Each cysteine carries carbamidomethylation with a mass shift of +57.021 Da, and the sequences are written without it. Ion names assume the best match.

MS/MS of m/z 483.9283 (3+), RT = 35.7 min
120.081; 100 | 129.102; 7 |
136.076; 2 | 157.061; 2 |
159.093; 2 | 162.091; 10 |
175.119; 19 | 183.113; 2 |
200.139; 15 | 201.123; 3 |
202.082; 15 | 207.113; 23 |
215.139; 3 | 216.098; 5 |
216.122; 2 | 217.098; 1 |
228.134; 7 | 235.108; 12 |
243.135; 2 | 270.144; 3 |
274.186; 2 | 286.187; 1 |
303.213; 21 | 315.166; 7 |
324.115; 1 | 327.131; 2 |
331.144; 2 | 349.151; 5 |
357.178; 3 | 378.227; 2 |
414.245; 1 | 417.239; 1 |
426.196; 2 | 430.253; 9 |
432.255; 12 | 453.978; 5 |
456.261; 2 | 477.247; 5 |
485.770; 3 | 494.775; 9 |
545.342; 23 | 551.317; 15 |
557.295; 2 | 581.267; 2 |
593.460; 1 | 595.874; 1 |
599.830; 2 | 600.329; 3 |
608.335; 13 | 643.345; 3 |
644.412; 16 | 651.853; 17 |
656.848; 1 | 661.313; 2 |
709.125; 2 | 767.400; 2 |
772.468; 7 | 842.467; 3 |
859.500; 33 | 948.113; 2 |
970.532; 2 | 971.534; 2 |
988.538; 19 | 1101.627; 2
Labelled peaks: 175.119 y1 +R; 303.213 y2 +K; 432.255 y3 +E; 545.342 y4 +L; 644.412 y5 +V; 772.468 y6 +Q; 859.500 y7 +S; 430.253 y7 2+; 988.538 y8 +E; 494.775 y8 2+; 1101.627 y9 +L; 551.317 y9 2+; 608.335 y10 2+ +N; 651.853 y11 2+ +S; 235.108 b2 +FS; 349.151 b3 +N; 286.187 y2-NH3; 414.245 y3-H2O; 378.227 y6-NH3 2+; 842.467 y7-NH3; 970.532 y8-H2O; 485.770 y8-H2O 2+; 599.830 y10-NH3 2+; 643.345 y11-NH3 2+; 217.098 b2-H2O; 331.144 b3-H2O; 207.113 a2; 200.139 internal NL-CO; 202.082 internal SN; 215.139 internal LE-CO; 216.098 internal SQ; 228.134 internal NL; 243.135 internal LE; 315.166 internal SNL; 357.178 internal NLE; 120.081 imm F; 600.329 y10-NH3 2+ isotope; 971.534 y8-H2O isotope
Ranked matches: {"FSNLESQVLEKR": "firm"}
Mods: none
Calculated mass: 1448.7623 Da
Bonds covered: 11 of 11

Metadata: Organism: Homo sapiens. Dissociation method: HCD.